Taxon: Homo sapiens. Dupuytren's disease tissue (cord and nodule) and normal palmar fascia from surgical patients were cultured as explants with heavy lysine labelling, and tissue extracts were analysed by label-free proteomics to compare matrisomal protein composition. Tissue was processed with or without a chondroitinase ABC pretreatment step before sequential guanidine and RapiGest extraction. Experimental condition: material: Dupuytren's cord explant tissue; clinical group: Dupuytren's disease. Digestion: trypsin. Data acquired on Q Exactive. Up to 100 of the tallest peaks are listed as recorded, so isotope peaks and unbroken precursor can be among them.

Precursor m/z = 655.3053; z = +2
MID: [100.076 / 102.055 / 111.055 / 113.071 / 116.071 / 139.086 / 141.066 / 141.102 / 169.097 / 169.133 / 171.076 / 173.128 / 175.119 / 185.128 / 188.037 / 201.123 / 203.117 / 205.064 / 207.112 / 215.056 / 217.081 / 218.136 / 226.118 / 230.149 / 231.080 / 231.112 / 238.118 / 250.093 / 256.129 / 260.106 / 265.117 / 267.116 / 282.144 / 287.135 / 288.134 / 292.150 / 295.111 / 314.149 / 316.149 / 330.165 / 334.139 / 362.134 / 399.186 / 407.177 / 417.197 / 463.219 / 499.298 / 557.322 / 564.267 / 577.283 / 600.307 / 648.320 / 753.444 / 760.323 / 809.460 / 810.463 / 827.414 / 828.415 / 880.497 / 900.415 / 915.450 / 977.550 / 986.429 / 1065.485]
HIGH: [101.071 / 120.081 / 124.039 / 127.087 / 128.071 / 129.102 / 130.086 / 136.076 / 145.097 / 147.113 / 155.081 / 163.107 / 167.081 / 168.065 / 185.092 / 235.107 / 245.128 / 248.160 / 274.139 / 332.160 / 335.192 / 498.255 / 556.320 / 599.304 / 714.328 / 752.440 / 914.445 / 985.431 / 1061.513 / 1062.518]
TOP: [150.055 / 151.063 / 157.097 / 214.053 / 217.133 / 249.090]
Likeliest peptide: TM[Oxidation]FSLDTYSTK
Est. probability: 99%
Mods: oxidation on M2; Error: +4.0 ppm; Share of listed intensity explained: 34%; Bond coverage: 9 of 10; Protein: Collagen alpha-3(VI) chain (COL6A3, P12111); Residues: 292-302
Fragment assignments: 249.090 b2; 120.081 imm. F; 335.192 y3; 185.092 b2-CH4SO; 1061.513 y9; 136.076 imm. Y; 914.445 y8; 248.160 y2; 599.304 y5; 332.160 b3-CH4SO; 147.113 y1; 1062.518 y9 isotope; 129.102 y1-H2O; 130.086 y1-NH3; 498.255 y4; 714.328 y6; 915.450 y8 isotope; 827.414 y7; 230.149 y2-H2O; 231.080 b2-H2O; 417.197 internal SLDT; 463.219 internal FSLD; 600.307 y5 isotope; 330.165 internal LDT; 250.093 b2 isotope; 828.415 y7 isotope; 316.149 internal SLD
Further peaks fit a co-eluting peptide: SGDRGETGPAGPAGPVGPVGAR [z=3] - 175.119 y1; 499.298 y5; 556.320 y6; 752.440 y8; 760.323 b8; 809.460 y9; 880.497 y10; 977.550 y11; 985.431 b11